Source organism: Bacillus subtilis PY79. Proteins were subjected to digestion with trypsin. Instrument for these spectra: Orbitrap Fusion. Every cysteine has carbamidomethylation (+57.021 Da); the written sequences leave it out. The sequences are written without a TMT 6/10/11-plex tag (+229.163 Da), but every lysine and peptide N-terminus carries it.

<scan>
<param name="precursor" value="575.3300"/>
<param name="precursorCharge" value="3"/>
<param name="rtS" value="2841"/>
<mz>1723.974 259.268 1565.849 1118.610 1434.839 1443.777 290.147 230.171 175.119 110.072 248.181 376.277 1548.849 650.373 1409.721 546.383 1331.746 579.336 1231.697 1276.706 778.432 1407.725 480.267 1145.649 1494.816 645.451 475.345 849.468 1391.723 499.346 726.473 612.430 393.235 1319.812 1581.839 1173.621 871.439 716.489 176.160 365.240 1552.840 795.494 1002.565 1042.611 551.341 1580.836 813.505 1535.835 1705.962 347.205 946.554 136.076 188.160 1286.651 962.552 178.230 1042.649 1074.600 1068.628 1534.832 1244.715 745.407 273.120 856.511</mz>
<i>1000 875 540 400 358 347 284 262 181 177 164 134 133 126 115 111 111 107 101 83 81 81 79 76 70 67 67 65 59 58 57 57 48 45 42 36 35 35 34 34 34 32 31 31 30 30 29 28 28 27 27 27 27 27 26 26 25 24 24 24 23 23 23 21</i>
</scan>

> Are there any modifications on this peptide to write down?
Yes. The peptide carries the following: deamidation on N9.

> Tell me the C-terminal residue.
The residue is arginine (R).

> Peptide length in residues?
A total of 11 residues.

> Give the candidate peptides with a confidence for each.
YSVAQALKN[Deamidated]DR, 99%

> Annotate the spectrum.
m/z 136.08: imm Y
m/z 175.12: y1+
m/z 230.17: intact tag
m/z 273.12: y2-NH3+
m/z 290.15: y2+
m/z 365.24: a1+
m/z 393.24: b1+
m/z 480.27: b2+
m/z 551.34: a3+
m/z 579.34: b3+
m/z 650.37: b4+
m/z 745.41: y4-NH3+
m/z 778.43: b5+
m/z 849.47: b6+
m/z 946.55: y6+
m/z 962.55: b7+
m/z 1145.65: y8+
m/z 1244.72: y9+
m/z 1319.81: b8+
m/z 1331.75: y10+
m/z 1434.84: b9+
m/z 1723.97: precursor+

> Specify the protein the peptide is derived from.
Probable spore germination lipoprotein YlaJ (ylaJ, O07634), residues 105 to 115.

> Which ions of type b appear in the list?
b1, b2, b3, b4, b5, b6, b7, b8 and b9.

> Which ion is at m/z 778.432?
Assignment for m/z 778.432: b5+, i.e. the first 5 residues (YSVAQ), charge 1+.

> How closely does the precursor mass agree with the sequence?
m/z (calc) = 575.3296; error = +0.7 ppm.